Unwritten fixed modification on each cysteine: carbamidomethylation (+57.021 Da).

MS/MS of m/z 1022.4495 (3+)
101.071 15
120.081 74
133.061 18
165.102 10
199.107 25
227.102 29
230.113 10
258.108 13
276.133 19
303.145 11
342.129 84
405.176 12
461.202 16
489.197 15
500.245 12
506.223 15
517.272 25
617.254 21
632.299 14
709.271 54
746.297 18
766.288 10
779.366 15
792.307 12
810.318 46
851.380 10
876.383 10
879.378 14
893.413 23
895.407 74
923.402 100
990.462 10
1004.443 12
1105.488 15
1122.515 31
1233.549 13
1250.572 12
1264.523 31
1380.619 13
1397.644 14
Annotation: 133.061: y1 +N; 517.272: y4 +RLD; 632.299: y5 +D; 779.366: y6 +F; 893.413: y7 +N; 1122.515: y9 +TQ; 1250.572: y10 +Q; 1397.644: y11 +F; 709.271: b5; 810.318: b6 +T; 923.402: b7 +I; 1264.523: b10 +PED; 500.245: y4-17; 876.383: y7-17; 1004.443: y8-17; 1105.488: y9-17; 1233.549: y10-17; 1380.619: y11-17; 303.145: b2-17; 792.307: b6-18; 895.407: a7; 199.107: internal PE-28; 227.102: internal PE; 230.113: internal QT; 258.108: internal QE; 276.133: internal FQ; 342.129: internal PED; 405.176: internal FQE; 489.197: internal PEDF; 506.223: internal EFQT; 617.254: internal PEDFQ; 746.297: internal PEDFQE; 101.071: imm. Q; 120.081: imm. F
First choice: YRCNDTIPEDFQEFQTQNFDRLDN (99%)
Elemental formula: C131H189N37O47S; Bonds covered: 12 of 23; From protein: Thrombospondin-4 (THBS4, F7E0P3); Precursor neutral mass: 3064.327 Da; Residues whose order the peaks leave open: Y1-D5, P8-D10, F11-E13, T16-Q17, R21-D23

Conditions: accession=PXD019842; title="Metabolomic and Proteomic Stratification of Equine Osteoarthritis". In terms of species, the sample is from Equus caballus. Experimental condition: material: synovial fluid; extract: ProteoMiner depleted. Proteins were cut into peptides with trypsin. Measurements were performed with Q Exactive as the instrument.